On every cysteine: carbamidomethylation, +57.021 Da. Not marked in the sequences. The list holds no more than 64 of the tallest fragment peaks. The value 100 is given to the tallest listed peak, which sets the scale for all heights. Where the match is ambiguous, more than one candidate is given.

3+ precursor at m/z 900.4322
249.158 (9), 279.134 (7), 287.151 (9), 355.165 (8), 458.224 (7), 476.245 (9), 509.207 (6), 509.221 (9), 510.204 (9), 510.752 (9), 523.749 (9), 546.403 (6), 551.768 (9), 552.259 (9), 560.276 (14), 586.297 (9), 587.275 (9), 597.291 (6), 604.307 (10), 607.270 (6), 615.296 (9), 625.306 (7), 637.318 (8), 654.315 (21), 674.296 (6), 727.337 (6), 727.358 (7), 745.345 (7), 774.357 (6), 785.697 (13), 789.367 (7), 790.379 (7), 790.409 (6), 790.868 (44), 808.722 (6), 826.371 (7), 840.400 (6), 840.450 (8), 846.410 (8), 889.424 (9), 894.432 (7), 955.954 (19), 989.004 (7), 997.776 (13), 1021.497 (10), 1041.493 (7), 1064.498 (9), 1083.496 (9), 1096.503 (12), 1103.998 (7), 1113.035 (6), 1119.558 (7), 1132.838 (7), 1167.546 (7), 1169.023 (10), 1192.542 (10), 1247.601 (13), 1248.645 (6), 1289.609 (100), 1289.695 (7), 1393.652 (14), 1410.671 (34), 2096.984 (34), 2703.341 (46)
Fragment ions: y11 at 1289.609, y13(2+) at 790.868, b11 at 1410.671, b11-NH3 at 1393.652, b10 at 1247.601, y10 at 1192.542, b5 at 604.307, a2 at 249.158, b5-NH3 at 587.275, y9-H2O(2+) at 523.749, b4 at 476.245, b5-H2O at 586.297, y9 at 1064.498, internal-TEVQ at 458.224, y18-NH3(2+) at 1103.998, b9 at 1119.558, b6 at 790.379, p-H2O(3+) at 894.432, y19-H2O(2+) at 1167.546, y14(2+) at 840.400
Sequence: LYAQQWTEVQYPQETQYDLT(-h2o)GR
Estimated confidence: 0.15
Not ruled out: LYAQQWTEVQYPQET(-h2o)QYDLTGR 0.10; LYAQQWTEVQYPQETQYD(-h2o)LTGR 0.05
The site of the modification is ambiguous.

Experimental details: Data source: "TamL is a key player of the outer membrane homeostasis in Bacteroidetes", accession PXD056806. Sample source (organism): Flavobacterium johnsoniae. Digested with trypsin. For these measurements the instrument was timsTOF Pro.